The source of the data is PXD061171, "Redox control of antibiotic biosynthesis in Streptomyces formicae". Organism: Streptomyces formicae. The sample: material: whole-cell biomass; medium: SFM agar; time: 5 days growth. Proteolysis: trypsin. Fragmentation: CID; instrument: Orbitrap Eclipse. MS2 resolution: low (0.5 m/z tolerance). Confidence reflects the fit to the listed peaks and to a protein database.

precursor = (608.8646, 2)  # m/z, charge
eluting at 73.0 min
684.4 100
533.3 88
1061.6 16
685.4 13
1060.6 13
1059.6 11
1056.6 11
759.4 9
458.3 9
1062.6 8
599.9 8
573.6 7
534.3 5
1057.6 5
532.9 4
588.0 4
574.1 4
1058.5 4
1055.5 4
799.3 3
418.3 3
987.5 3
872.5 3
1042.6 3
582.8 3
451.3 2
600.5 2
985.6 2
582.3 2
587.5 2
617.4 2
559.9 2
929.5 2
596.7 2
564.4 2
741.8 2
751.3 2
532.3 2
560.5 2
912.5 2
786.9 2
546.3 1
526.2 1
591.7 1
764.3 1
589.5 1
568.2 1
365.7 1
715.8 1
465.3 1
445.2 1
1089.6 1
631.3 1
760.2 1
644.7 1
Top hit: [TMTpro]-LDPELLGR [99%]
Elemental formula: C48[13C]7H94N12[15N]2O16
Precursor mass error: -0.1 ppm
Share of listed intensity explained: 63%
Cleavages seen: 6 of 7
Measured neutral mass: 1215.715 Da
Residues the ladder does not order: P3-E4
Explained peaks:
458.3	y4
684.4	y6
799.3	y7
418.3	b1
533.3	b2
759.4	b4
872.5	b5
985.6	b6
1042.6	b7
599.9	p-H2O(2+)
534.3	b2 13C
685.4	y6 13C